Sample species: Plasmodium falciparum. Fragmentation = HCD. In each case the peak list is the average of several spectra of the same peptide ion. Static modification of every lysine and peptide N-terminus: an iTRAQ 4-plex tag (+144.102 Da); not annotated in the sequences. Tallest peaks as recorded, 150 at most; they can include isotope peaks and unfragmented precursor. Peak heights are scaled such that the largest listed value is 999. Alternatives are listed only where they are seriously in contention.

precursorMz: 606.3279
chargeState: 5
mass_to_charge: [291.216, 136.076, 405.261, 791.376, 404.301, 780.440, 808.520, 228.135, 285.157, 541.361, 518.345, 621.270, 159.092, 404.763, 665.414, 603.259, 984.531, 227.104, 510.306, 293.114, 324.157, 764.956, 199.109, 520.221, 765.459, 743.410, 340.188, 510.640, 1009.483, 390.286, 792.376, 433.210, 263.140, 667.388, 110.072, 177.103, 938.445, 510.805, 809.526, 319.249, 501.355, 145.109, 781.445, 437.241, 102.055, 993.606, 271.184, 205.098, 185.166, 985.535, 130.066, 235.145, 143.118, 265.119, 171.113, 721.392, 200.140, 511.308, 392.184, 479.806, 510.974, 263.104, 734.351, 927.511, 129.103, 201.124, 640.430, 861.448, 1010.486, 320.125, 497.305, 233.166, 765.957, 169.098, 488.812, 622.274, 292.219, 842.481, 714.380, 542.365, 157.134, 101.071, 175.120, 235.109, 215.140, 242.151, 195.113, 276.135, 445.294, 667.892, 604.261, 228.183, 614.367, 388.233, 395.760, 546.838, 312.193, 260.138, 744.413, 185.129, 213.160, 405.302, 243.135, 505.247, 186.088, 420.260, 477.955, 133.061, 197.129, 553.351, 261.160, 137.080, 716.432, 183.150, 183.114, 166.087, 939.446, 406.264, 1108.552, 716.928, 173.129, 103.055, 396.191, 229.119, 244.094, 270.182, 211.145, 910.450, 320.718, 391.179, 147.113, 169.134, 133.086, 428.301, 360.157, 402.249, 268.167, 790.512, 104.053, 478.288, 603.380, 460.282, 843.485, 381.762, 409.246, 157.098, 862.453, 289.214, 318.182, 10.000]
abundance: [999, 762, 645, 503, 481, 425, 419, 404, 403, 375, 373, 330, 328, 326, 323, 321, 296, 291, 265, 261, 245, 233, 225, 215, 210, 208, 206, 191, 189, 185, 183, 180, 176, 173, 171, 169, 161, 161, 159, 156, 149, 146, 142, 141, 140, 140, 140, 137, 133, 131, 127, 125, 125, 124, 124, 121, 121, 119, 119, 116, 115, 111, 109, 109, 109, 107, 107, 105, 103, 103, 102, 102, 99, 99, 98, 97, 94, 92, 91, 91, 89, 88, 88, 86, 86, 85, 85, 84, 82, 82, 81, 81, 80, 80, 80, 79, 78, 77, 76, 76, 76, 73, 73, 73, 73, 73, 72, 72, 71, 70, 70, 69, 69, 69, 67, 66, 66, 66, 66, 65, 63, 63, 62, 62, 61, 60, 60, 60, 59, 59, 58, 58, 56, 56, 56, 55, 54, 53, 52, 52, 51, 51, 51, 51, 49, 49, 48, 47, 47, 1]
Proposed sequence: DMETIGFAVYEVPPELVGQPAVHLK
Estimated confidence: high, 99%
Mods: only the fixed ones
Chemical formula: C134[13C]6H219N31[15N]2O39S
Monoisotopic mass: 3026.6031 Da
Bonds covered: 19 of 24
Order taken from the database: Y10-V12, P14-E15, G18-Q19, P20-A21
What each peak is: 291.216 [y1+] | 404.301 [y2+] | 541.361 [y3+] | 271.184 [y3++] | 640.430 [y4+] | 320.718 [y4++] | 808.520 [y6+] | 404.763 [y6++] | 993.606 [y8+] | 497.305 [y8++] | 546.838 [y9++] | 603.380 [y10++] | 716.432 [y12++] | 477.955 [y12+++] | 764.956 [y13++] | 510.306 [y13+++] | 260.138 [b1+] | 391.179 [b2+] | 520.221 [b3+] | 621.270 [b4+] | 734.351 [b5+] | 791.376 [b6+] | 938.445 [b7+] | 1009.483 [b8+] | 1108.552 [b9+] | 460.282 [y7-NH3++] | 603.259 [b4-H2O+] | 910.450 [a7+] | 268.167 [PAV internal] | 270.182 [LVG internal] | 276.135 [GFA internal] | 285.157 [VGQ internal] | 318.182 [IGF internal] | 324.157 [PPE internal] | 340.188 [PEL internal] | 392.184 [VYE internal] | 437.241 [PPEL internal] | 101.071 [imm Q] | 102.055 [imm E] | 104.053 [imm M] | 110.072 [imm H] | 136.076 [imm Y] | 145.109 [intact tag] | 137.080 [imm Y isotope] | 292.219 [y1+ isotope] | 405.302 [y2+ isotope] | 478.288 [y12+++ isotope] | 510.640 [y13+++ isotope] | 510.974 [y13+++ 2nd isotope] | 511.308 [y13+++ 3rd isotope] | 542.365 [y3+ isotope] | 604.261 [b4-H2O+ isotope] | 622.274 [b4+ isotope] | 716.928 [y12++ isotope] | 765.459 [y13++ isotope] | 765.957 [y13++ 2nd isotope] | 792.376 [b6+ isotope] | 809.526 [y6+ isotope] | 939.446 [b7+ isotope] | 1010.486 [b8+ isotope]